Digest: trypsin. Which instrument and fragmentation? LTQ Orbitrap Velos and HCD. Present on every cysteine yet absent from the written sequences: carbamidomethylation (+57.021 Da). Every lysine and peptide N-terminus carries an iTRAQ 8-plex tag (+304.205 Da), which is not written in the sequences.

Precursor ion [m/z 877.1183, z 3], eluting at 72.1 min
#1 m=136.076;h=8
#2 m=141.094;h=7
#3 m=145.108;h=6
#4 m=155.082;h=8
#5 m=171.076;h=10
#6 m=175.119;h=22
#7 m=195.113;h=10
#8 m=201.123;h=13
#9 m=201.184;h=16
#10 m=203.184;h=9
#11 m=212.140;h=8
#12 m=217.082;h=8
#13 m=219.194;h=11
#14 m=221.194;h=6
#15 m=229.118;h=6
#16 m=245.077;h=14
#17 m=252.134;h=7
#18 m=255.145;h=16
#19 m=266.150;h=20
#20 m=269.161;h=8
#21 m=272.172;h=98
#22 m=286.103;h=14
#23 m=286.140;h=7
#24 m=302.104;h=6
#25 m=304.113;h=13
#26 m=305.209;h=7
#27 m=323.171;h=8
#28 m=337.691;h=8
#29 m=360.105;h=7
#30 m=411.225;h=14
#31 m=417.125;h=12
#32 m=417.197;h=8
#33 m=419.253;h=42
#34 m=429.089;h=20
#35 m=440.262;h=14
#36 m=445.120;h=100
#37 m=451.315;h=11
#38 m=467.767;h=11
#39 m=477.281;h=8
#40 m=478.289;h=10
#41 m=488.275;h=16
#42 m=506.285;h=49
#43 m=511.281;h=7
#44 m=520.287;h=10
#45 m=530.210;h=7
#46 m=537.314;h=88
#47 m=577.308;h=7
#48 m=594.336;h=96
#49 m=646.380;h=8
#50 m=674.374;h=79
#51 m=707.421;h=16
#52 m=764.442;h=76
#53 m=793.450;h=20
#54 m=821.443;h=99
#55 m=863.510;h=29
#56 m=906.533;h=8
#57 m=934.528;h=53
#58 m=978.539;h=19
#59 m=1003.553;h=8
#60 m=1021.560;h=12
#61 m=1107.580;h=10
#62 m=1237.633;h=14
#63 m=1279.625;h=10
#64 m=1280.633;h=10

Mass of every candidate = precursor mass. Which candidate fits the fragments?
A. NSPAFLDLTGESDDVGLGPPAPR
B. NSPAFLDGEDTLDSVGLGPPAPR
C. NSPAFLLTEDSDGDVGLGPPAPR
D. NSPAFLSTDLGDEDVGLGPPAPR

Answer: D

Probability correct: 99%
Annotation: 175.119: y1 | 272.172: y2 | 440.262: y4 | 537.314: y5 | 269.161: y5^2 | 594.336: y6 | 707.421: y7 | 764.442: y8 | 863.510: y9 | 978.539: y10 | 1107.580: y11 | 1279.625: y13 | 419.253: b1 | 506.285: b2 | 674.374: b4 | 821.443: b5 | 934.528: b6 | 1021.560: b7 | 1237.633: b9 | 255.145: y2-17 | 520.287: y5-17 | 577.308: y6-17 | 488.275: b2-18 | 1003.553: b7-18 | 478.289: a2 | 646.380: a4 | 793.450: a5 | 906.533: a6 | 155.082: internal GP | 195.113: internal PP | 201.123: internal LS | 217.082: internal TD | 229.118: internal DL | 245.077: internal DE | 252.134: internal GPP | 266.150: internal PPA | 286.103: internal STD-18 | 286.140: internal DLG | 304.113: internal STD | 323.171: internal GPPA | 360.105: internal DED | 417.125: internal GDED | 417.197: internal LSTD | 305.209: cleaved tag | 1280.633: y13 13C